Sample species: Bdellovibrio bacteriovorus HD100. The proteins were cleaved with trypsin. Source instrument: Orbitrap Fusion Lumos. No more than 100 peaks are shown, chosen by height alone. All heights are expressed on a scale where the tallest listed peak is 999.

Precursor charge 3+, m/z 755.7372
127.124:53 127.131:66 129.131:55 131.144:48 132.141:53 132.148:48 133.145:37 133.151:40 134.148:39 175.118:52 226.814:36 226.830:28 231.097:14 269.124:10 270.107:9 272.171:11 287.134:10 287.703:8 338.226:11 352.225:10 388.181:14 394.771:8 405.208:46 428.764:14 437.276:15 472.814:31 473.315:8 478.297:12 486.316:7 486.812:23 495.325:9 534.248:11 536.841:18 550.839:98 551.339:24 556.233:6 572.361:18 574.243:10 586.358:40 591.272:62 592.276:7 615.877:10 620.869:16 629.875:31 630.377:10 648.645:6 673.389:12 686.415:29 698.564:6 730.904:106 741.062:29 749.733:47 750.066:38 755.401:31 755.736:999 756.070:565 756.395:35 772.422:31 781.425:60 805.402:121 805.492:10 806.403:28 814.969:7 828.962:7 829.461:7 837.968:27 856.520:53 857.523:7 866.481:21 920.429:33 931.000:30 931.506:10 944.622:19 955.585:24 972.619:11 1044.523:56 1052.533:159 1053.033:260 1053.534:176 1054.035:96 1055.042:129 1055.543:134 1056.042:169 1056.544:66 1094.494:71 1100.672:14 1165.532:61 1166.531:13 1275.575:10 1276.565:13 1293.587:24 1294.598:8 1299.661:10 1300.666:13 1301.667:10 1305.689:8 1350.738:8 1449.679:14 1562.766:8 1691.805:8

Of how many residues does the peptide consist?
18 residues in total.

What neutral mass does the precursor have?
It is 2264.190 Da, since (m/z − 1.00728) × 3 gives that value.

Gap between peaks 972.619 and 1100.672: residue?
With a residue mass of 128.059, glutamine (Q) matches the gap of 128.053.

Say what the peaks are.
175.118 = y1+; 405.208 = y3+; 534.248 = y4+; 591.272 = y5+; 805.402 = y7+; 920.429 = y8+; 1094.494 = y10+; 1165.532 = y11+; 1293.587 = y12+; 1449.679 = y14+; 1562.766 = y15+; 1691.805 = y16+; 287.703 = b2++; 352.225 = b3++; 437.276 = b5++; 972.619 = b6+; 486.812 = b6++; 1100.672 = b7+; 550.839 = b7++; 586.358 = b8++; 629.875 = b9++; 673.389 = b10++; 730.904 = b11++; 781.425 = b12++; 837.968 = b13++; 866.481 = b14++; 931.000 = b15++; 287.134 = y2-NH3+; 388.181 = y3-NH3+; 574.243 = y5-NH3+; 1275.575 = y12-H2O+; 1276.565 = y12-NH3+; 686.415 = b3-NH3+; 856.520 = b5-NH3+; 428.764 = b5-NH3++; 955.585 = b6-NH3+; 478.297 = b6-NH3++; 620.869 = b9-H2O++; 772.422 = b12-H2O++; 828.962 = b13-H2O++; 944.622 = a6+; 749.733 = prec-H2O+++; 755.736 = prec+++; 231.097 = internal-ET; 127.124 = reporter ion; 127.131 = reporter ion; 129.131 = reporter ion; 131.144 = reporter ion; 132.141 = reporter ion; 132.148 = reporter ion; 133.145 = reporter ion; 133.151 = reporter ion; 134.148 = reporter ion; 551.339 = b7++ iso1; 592.276 = y5+ iso1; 630.377 = b9++ iso1; 750.066 = prec-H2O+++ iso1; 756.070 = prec+++ iso1; 806.403 = y7+ iso1; 829.461 = b13-H2O++ iso1; 857.523 = b5-NH3+ iso1; 931.506 = b15++ iso1; 1166.531 = y11+ iso1; 1294.598 = y12+ iso1

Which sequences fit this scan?
[+304.2071]-LRELGVQASSDTIGETER, 0.99

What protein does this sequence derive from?
Flagellin (B9G79_16260, A0A1Z3NC17), residues 92 to 109; the same sequence is also encoded elsewhere (other genes: 3).

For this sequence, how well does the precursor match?
Taking 755.7384 as the calculated m/z, the error equals -1.6 ppm.

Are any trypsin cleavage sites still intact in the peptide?
The number of missed sites is 1: after R2.

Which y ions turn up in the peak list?
y1, y3, y4, y5, y7, y8, y10, y11, y12, y14, y15 and y16.